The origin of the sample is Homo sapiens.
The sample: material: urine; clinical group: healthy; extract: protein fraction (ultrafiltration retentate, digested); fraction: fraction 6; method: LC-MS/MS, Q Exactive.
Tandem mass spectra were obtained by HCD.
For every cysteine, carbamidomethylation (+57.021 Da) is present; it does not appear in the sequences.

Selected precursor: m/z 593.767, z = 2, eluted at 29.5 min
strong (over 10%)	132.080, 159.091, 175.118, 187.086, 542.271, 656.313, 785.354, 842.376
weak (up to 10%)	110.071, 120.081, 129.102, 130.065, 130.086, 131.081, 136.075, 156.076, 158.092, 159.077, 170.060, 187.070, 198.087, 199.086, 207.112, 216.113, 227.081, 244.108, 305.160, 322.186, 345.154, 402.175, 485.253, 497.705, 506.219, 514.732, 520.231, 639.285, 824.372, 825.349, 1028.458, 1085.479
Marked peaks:
imm(F)	120.08
a2	131.08
imm(Y)	136.08
y1-NH3	158.09
b2	159.08
imm(W)	159.09
y1	175.12
GE internal	187.07
GW-CO internal	216.11
GW internal	244.11
y2-NH3	305.16
y2	322.19
b3	345.15
b4	402.18
y3	485.25
y8-NH3 2+	506.22
y8 2+	514.73
y4	542.27
y5-NH3	639.29
y5	656.31
y6	785.35
y7-H2O	824.37
y7-NH3	825.35
y7	842.38
y8	1028.46
y9	1085.48
Ranking:
1. TGWGENGYFR [near certain, 99%]
Formula: C54H71N15O16 | Intensity explained: 81% | Bonds covered: 9 of 9 | From protein: Dipeptidyl peptidase 1 (CTSC, P53634) | Organism: Homo sapiens | Measured neutral mass: 1185.519 Da